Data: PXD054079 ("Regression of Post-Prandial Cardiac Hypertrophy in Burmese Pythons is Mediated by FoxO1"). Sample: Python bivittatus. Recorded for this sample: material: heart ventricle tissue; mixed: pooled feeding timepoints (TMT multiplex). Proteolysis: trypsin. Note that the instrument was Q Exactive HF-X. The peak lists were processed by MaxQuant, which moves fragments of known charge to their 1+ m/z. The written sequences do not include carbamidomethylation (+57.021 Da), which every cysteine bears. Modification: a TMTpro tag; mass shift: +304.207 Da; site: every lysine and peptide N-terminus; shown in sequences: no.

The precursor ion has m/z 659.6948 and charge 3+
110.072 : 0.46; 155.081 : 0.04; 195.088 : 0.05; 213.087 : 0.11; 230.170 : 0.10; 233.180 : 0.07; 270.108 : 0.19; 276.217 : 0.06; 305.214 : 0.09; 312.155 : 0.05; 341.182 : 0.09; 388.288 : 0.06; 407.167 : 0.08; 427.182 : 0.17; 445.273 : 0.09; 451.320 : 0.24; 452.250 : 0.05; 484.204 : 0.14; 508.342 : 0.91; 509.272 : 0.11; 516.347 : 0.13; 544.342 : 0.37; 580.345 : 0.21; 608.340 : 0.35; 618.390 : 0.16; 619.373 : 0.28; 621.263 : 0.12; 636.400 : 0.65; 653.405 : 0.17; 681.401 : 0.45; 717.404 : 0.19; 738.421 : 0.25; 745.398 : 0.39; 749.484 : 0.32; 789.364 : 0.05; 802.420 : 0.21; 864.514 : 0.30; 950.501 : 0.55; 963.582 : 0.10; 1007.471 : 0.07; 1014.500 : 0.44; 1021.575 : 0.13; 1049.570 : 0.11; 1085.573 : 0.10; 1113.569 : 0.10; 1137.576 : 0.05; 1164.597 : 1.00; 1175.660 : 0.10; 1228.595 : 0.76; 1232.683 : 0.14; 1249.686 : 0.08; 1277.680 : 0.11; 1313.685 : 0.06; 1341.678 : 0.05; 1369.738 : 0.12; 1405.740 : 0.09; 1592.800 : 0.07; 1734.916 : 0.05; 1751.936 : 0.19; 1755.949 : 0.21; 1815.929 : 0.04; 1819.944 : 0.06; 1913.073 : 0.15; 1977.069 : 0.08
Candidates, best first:
1. M[+15.9949]GVHGPDVDIQGK, 0.99
Modifications: oxidation on M1 | Molecular formula: C73[13C]14H143N19[15N]4O26S | Cleavages seen: 11 of 12 | Source protein: LOW QUALITY PROTEIN: neuroblast differentiation-associated protein AHNAK-like (LOC103063636, A0A9F5N5L0) | Location: 2105-2117 | Neutral mass: 1976.063 Da | Order not shown by the fragments: P6-D7
Fragment assignments: 1164.60 [b9-CH4SO] | 508.34 [y2] | 1228.60 [b9] | 636.40 [y3] | 950.50 [b7-CH4SO] | 110.07 [imm H] | 681.40 [b4-CH4SO] | 1014.50 [b7] | 745.40 [b4] | 544.34 [b3-CH4SO] | 608.34 [b3] | 749.48 [y4] | 864.51 [y5] | 619.37 [y3-NH3] | 738.42 [b5-CH4SO] | 451.32 [y1] | 802.42 [b5] | 580.35 [a3] | 717.40 [a4] | 270.11 [int(GPD)] | 427.18 [int(PDVD)] | 618.39 [y3-H2O] | 1232.68 [y9] | 1369.74 [y10] | 1049.57 [b8-CH4SO] | 1277.68 [b10-CH4SO] | 213.09 [int(PD)] | 509.27 [b2] | 1113.57 [b8] | 1175.66 [y8] | 1085.57 [a8] | 963.58 [y6] | 305.21 [tag ion] | 1405.74 [b11-CH4SO] | 445.27 [b2-CH4SO] | 1977.07 [p] | 407.17 [int(HGPD)] | 1313.69 [a10] | 452.25 [b1] | 1341.68 [b10] | 195.09 [int(HG)] | 312.16 [int(PDV)] | 155.08 [int(GP)]